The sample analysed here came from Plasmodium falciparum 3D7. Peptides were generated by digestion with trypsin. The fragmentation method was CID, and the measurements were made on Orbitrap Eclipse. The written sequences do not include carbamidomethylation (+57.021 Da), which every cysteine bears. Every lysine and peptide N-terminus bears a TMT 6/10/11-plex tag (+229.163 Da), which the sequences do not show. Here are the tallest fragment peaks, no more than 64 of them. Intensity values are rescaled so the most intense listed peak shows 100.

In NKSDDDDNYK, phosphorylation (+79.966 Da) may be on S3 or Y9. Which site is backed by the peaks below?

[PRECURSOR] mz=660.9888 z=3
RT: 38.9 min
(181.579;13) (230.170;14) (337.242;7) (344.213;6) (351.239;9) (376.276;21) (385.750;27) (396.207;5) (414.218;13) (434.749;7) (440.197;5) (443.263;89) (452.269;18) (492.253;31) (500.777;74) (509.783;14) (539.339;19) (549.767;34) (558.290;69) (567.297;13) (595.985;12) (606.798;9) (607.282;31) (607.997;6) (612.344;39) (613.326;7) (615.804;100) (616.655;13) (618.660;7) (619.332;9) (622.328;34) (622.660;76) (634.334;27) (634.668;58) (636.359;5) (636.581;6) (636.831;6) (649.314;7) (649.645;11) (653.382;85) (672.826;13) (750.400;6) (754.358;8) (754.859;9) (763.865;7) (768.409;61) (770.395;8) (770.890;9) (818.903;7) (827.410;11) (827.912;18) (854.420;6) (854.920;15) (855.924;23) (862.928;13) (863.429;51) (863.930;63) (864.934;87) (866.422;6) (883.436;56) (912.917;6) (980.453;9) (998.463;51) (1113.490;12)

The modification is on S3: NKS(ph)DDDDNYK. Evidence: y3+ at 653.382, y4+ at 768.409 and y5+ at 883.436. Fits S3. Does not fit Y9.

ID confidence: 99%
Ion assignments: cleaved tag (230.17), b1+ (344.21), b2++ (351.24), y1+ (376.28), b3-H3PO4++ (385.75), b4-H3PO4++ (443.26), b4++ (492.25), b5-H3PO4++ (500.78), y2+ (539.34), b5++ (549.77), b6-H3PO4++ (558.29), b6++ (607.28), b7-H3PO4++ (615.80), y3-NH3+ (636.36), y3+ (653.38), b8-H3PO4++ (672.83), y4-H2O+ (750.40), b9-H3PO4++ (754.36), b9-H3PO4++ M+1 (754.86), y4+ (768.41), y9-H3PO4++ (770.40), y9-H3PO4++ M+1 (770.89), y5+ (883.44), y6-H2O+ (980.45), y6+ (998.46), y7+ (1113.49)